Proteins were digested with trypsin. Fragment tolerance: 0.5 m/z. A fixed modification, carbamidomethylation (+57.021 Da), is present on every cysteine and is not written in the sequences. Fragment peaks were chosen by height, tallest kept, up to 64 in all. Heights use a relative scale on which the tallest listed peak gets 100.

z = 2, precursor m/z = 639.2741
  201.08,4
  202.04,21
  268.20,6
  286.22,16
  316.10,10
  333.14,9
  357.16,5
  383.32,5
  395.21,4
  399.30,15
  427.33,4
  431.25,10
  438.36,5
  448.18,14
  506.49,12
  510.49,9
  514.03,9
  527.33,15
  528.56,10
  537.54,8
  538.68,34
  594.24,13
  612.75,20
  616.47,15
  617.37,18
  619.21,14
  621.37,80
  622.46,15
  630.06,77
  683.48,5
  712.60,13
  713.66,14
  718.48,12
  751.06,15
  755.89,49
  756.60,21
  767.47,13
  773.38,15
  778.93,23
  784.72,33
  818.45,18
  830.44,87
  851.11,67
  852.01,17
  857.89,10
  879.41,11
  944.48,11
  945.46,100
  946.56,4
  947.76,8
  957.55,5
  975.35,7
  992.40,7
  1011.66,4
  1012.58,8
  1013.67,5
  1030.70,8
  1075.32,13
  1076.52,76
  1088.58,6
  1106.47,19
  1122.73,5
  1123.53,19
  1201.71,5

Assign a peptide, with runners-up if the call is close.
SNMDGMDQLMK(+8)
Est. probability: 0.99

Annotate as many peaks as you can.
286.22 y2, 399.30 y3, 527.33 y4, 773.38 y6, 830.44 y7, 945.46 y8, 1076.52 y9, 538.68 y9^2, 202.04 b2, 333.14 b3, 448.18 b4, 879.41 b8, 992.40 b9, 1123.53 b10, 268.20 y2-H2O, 316.10 b3-NH3, 431.25 b4-NH3, 619.21 b6-NH3, 975.35 b9-NH3, 1106.47 b10-NH3, 630.06 prec-H2O^2, 946.56 y8+i

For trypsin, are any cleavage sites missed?
No site was missed.

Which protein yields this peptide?
Phosphopentomutase (deoB, A6QDC3), residues 258 to 268.

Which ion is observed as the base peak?
The ion y8 gives the peak at m/z 945.46; it corresponds to the last 8 residues (DGMDQLMK), charge 1+.